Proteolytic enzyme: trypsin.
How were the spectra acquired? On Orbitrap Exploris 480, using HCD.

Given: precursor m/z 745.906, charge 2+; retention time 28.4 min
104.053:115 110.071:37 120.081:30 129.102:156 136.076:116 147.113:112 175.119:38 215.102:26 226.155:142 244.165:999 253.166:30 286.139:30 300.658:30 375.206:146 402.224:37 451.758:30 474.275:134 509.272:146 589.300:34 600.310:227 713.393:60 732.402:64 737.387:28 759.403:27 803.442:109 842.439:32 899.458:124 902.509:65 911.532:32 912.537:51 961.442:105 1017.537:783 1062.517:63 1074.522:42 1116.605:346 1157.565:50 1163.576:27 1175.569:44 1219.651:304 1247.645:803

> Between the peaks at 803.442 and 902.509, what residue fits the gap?
The two peaks differ by 99.067; this matches valine (V), residue mass 99.068.

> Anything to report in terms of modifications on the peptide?
Nope.

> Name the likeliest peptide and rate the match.
LREYGLAVDVMPK (99%)

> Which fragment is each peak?
104.053 is M immonium, 129.102 is y1-H2O, 136.076 is Y immonium, 147.113 is y1, 215.102 is VD internal, 226.155 is y2-H2O, 244.165 is y2, 253.166 is b2-NH3, 286.139 is AVD internal, 375.206 is y3, 402.224 is b7²⁺, 451.758 is b8²⁺, 474.275 is y4, 509.272 is b9²⁺, 589.300 is y5, 732.402 is b6, 737.387 is p-NH3²⁺, 759.403 is y7, 803.442 is b7, 902.509 is b8, 1017.537 is b9, 1116.605 is b10, 1219.651 is a11, 1247.645 is b11
Likely co-fragmented peptide: MGDLTRASEITYGELPEAQR (3+), giving 175.119 is y1, 600.310 is y5, 713.393 is y6, 842.439 is y7, 899.458 is y8, 961.442 is b9, 1062.517 is y9, 1074.522 is b10, 1163.576 is y10, 1175.569 is b11